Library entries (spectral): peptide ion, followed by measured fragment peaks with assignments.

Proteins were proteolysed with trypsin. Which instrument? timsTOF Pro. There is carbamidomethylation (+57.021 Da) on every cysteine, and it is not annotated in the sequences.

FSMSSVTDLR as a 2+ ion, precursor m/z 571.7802
217.099 : 36 b_2-H2O
256.131 : 33
265.141 : 36
272.188 : 36
283.178 : 48
288.203 : 191 y_2
297.124 : 36
336.661 : 43
337.186 : 47
355.142 : 48
375.187 : 67 int. SSVT
380.234 : 35
382.134 : 38
386.213 : 33
403.234 : 31 y_3
404.247 : 35
405.176 : 36
408.200 : 38
411.192 : 33
435.172 : 40 b_4-H2O
462.254 : 36
471.244 : 37
487.249 : 61 y_4-NH3
488.260 : 35
504.275 : 261 y_4
504.299 : 61
522.201 : 50 b_5-H2O
557.240 : 36
603.342 : 195 y_5
638.329 : 49
688.409 : 33
690.273 : 33
690.379 : 607 y_6
726.355 : 36
759.395 : 160 y_7-H2O
777.411 : 1000 y_7
801.488 : 52
890.454 : 50
908.448 : 571 y_8
995.484 : 581 y_9
Probability: 0.99

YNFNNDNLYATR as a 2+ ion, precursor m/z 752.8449
250.120 : 115 a_2
276.166 : 158 y_2
278.113 : 356 b_2
344.120 : 167 int. NND
347.204 : 190 y_3
379.089 : 112
448.194 : 157
459.476 : 117
491.188 : 200 int. FNND
510.267 : 897 y_4
518.740 : 112
523.774 : 114
547.245 : 129
592.713 : 151
614.788 : 117
623.350 : 361 y_5
654.258 : 119
657.225 : 137
668.347 : 115
686.853 : 151
726.817 : 121
737.394 : 700 y_6
744.361 : 117
744.836 : 139
745.839 : 245
768.299 : 130 b_6
823.362 : 186
852.422 : 325 y_7
865.315 : 123 b_7-NH3
959.379 : 185
966.465 : 843 y_8
1063.675 : 146
1065.509 : 129
1074.450 : 157
1080.510 : 1000 y_9
1091.491 : 205
1211.579 : 151
1227.591 : 332
1228.575 : 324
1352.586 : 263
Probability: 0.99

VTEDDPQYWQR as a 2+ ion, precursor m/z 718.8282
249.115 : 42
303.176 : 48 y_2
342.091 : 42
346.124 : 112 int. TED
397.190 : 49
439.218 : 40 y_6²⁺
455.206 : 45
457.172 : 42
461.149 : 53 int. TEDD
489.254 : 178 y_3
534.194 : 36
535.324 : 38
635.289 : 35 y_4-NH3
644.281 : 112
652.318 : 209 y_4
653.337 : 37
662.339 : 65
670.302 : 36
672.355 : 40
701.266 : 38
701.323 : 43
710.328 : 240
710.827 : 328
749.386 : 154
780.380 : 168 y_5
785.333 : 43 b_7
861.399 : 55
877.431 : 1000 y_6
887.381 : 61
992.454 : 193 y_7
994.469 : 120
1107.488 : 269 y_8
1220.508 : 38
1236.526 : 72 y_9
1237.523 : 78 y_9 13C
1337.587 : 49 y_10
1347.543 : 59
1435.599 : 137
1437.637 : 61
2152.935 : 105
Probability: 0.99

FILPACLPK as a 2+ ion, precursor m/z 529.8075
233.167 : 260 a_2
233.176 : 43
244.167 : 117 y_2
247.129 : 50
261.159 : 39 b_2
313.123 : 44
329.129 : 386 int. PAC
329.237 : 47
331.132 : 54
332.199 : 45
343.694 : 69
351.203 : 115
357.250 : 82 y_3
375.204 : 61
393.250 : 41
413.200 : 38
414.216 : 209
420.246 : 44
434.720 : 47
442.212 : 706 int. LPAC
464.291 : 77
494.246 : 40
507.298 : 39
508.239 : 42
511.269 : 60
517.277 : 130 y_4
527.303 : 201
547.238 : 52
555.297 : 81
565.278 : 45
588.310 : 59 y_5
598.297 : 50
638.428 : 42
667.357 : 87
669.391 : 38
685.369 : 1000 y_6
703.390 : 39
798.447 : 196 y_7
800.448 : 83
1309.821 : 53
Probability: 0.99